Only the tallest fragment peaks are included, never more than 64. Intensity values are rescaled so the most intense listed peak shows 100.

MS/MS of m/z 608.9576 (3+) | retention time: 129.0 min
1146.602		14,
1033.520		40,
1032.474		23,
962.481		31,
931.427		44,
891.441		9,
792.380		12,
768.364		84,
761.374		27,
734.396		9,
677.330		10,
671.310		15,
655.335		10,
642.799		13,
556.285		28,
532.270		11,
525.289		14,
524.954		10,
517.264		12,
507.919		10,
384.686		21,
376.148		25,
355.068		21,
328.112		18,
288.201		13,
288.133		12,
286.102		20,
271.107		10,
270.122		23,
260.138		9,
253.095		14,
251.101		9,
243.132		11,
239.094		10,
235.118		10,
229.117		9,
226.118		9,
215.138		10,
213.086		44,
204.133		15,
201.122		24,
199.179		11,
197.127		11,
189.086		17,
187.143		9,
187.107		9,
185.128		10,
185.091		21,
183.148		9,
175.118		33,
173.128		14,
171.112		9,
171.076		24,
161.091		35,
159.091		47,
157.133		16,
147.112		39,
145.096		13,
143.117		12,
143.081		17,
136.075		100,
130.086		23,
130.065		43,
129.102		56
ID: TSDPDYLAAVDRWMGK
Match probability: 0.99
Calculated monoisotopic mass: 1823.8512 Da | Error: -0.1 ppm | Explained intensity: 44% | Source protein: Beta-galactosidase (GLB1, A0A671UKD2) | Organism: Sparus aurata | Order taken from the database: T1-S2, P4-D5, D11-M14
Fragment matches:
1146.602		14 <y(10)>,
1033.520		40 <y(9)>,
1032.474		23 <unknown>,
962.481		31 <y(8)>,
931.427		44 <unknown>,
891.441		9 <y(7)>,
792.380		12 <y(6)>,
768.364		84 <unknown>,
761.374		27 <y(13)²⁺>,
734.396		9 <unknown>,
677.330		10 <unknown>,
671.310		15 <unknown>,
655.335		10 <y(11)²⁺>,
642.799		13 <unknown>,
556.285		28 <unknown>,
532.270		11 <unknown>,
525.289		14 <unknown>,
524.954		10 <unknown>,
517.264		12 <y(9)²⁺>,
507.919		10 <y(13)³⁺>,
384.686		21 <unknown>,
376.148		25 <int PDY>,
355.068		21 <unknown>,
328.112		18 <int DPD>,
288.201		13 <unknown>,
288.133		12 <unknown>,
286.102		20 <b(3)-H2O>,
271.107		10 <unknown>,
270.122		23 <unknown>,
260.138		9 <unknown>,
253.095		14 <unknown>,
251.101		9 <unknown>,
243.132		11 <unknown>,
239.094		10 <unknown>,
235.118		10 <unknown>,
229.117		9 <unknown>,
226.118		9 <unknown>,
215.138		10 <unknown>,
213.086		44 <unknown>,
204.133		15 <y(2)>,
201.122		24 <unknown>,
199.179		11 <unknown>,
197.127		11 <unknown>,
189.086		17 <b(2)>,
187.143		9 <unknown>,
187.107		9 <y(2)-NH3>,
185.128		10 <unknown>,
185.091		21 <unknown>,
183.148		9 <unknown>,
175.118		33 <unknown>,
173.128		14 <unknown>,
171.112		9 <unknown>,
171.076		24 <b(2)-H2O>,
161.091		35 <a(2)>,
159.091		47 <W immonium>,
157.133		16 <unknown>,
147.112		39 <y(1)>,
145.096		13 <unknown>,
143.117		12 <unknown>,
143.081		17 <unknown>,
136.075		100 <Y immonium>,
130.086		23 <y(1)-NH3>,
130.065		43 <unknown>,
129.102		56 <y(1)-H2O>

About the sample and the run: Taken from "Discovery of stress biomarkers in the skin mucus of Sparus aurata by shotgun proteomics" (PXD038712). Sample: Sparus aurata. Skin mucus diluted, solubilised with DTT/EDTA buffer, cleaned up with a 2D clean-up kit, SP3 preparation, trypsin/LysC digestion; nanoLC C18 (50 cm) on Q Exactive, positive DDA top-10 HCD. Conditions of this sample: material: skin mucus; treatment: hypoxia. The peptides result from digestion with trypsin. For these measurements the instrument was Q Exactive.